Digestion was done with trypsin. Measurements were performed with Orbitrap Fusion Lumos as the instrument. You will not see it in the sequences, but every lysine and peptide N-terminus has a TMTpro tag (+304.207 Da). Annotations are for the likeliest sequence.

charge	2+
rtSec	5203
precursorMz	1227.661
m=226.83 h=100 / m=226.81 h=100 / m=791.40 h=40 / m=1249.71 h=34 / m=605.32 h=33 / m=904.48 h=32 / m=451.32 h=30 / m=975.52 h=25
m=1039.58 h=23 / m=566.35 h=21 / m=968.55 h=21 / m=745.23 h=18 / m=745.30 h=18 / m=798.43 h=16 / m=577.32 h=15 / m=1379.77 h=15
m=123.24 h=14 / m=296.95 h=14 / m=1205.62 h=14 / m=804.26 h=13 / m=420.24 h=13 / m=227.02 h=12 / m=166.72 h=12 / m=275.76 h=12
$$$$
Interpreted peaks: 420.24 [b1], 451.32 [y1], 566.35 [y2], 577.32 [a3], 605.32 [b3], 791.40 [b4], 798.43 [y4], 904.48 [b5], 968.55 [y6], 975.52 [b6], 1039.58 [y7], 1205.62 [b8], 1249.71 [y9]
Best match: DGQWIATEPLAGLTMDK 99%
Molecular formula: C97[13C]14H178N22[15N]4O33S; Calculated monoisotopic mass: 2453.3121 Da; Explained intensity: 49%; Backbone bonds with an ion: 11 of 16; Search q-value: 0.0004; Neutral mass: 2453.307 Da; Stretches of unproven order: G2-Q3, T7-E8, P9-L10, G12-L13, T14-M15